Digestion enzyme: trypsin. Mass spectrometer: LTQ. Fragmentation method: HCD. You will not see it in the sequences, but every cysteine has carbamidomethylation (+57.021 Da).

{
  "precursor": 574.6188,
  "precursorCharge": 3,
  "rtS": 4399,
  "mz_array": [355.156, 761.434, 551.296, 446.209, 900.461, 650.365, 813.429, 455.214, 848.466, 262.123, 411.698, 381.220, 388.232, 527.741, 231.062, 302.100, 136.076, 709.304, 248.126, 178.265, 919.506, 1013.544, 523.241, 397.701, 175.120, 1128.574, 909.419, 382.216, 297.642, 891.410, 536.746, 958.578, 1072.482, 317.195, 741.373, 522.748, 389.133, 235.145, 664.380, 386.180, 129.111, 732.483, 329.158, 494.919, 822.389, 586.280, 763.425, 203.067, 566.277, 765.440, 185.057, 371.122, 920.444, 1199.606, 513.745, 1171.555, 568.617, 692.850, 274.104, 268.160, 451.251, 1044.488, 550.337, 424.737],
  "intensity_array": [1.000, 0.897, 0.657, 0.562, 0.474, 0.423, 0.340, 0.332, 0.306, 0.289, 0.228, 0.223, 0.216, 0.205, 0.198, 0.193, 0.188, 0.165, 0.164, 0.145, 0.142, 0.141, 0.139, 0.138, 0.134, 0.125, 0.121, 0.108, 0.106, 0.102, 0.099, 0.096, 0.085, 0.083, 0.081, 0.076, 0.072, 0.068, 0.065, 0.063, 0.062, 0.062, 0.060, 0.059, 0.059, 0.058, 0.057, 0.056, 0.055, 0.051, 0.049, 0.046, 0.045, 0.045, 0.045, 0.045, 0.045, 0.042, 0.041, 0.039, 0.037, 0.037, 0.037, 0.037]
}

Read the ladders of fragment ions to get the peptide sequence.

Since the precursor at m/z 574.6188 has charge 3+, its neutral mass is 1720.835 Da.

Starting from water plus a proton (19.018), the y series reads from the C-terminus:
y1 175.120: +156.102 = R
y3 317.195: +142.075 = maybe A + A
y4 388.232: +71.037 = A
y5 551.296: +163.064 = Y
y6 650.365: +99.069 = V
y7 813.429: +163.064 = Y
y8 900.461: +87.032 = S
y9 1013.544: +113.083 = L/I
y10 1128.574: +115.030 = D
y11 1199.606: +71.032 = A
Delta mass, final y ion to intact peptide (MH+): 522.24 = a stretch of undetermined residues

Start at 1.007 (a proton) and follow the b series from the N-terminus:
b 329.158: +328.151 = a stretch of undetermined residues
b 386.180: +57.022 = G
b 523.241: +137.061 = H
b 709.304: +186.063 = possibly W, or A + D, or E + G
b 822.389: +113.085 = L/I
b 909.419: +87.030 = S
b 1072.482: +163.063 = Y
b 1171.555: +99.073 = V

Combined: [gap 328.151]GHADLSYVYA[gap 142.075]R. These steps give only the mass of each gap. Each L may be isoleucine.

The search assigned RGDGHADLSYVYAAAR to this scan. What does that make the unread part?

328.151: RGD, 328.150 by calculation
142.075: AA, 142.074 by calculation
Its calculated mass is 1720.828 Da, and the precursor gives 1720.835.

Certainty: 99%
Peak labels:
imm Y	136.076
y1	175.120
b5 2+	262.123
b6 2+	297.642
y3	317.195
b3	329.158
b7 2+	355.156
b4	386.180
y4	388.232
b8 2+	411.698
b9-H2O 2+	446.209
b9 2+	455.214
b5	523.241
b10-H2O 2+	527.741
b10 2+	536.746
y5	551.296
precursor-H2O 3+	568.617
b11 2+	586.280
y6	650.365
b7	709.304
y7	813.429
b8	822.389
b9-H2O	891.410
y8	900.461
b9	909.419
y9	1013.544
a10	1044.488
b10	1072.482
y10	1128.574
b11	1171.555
y11	1199.606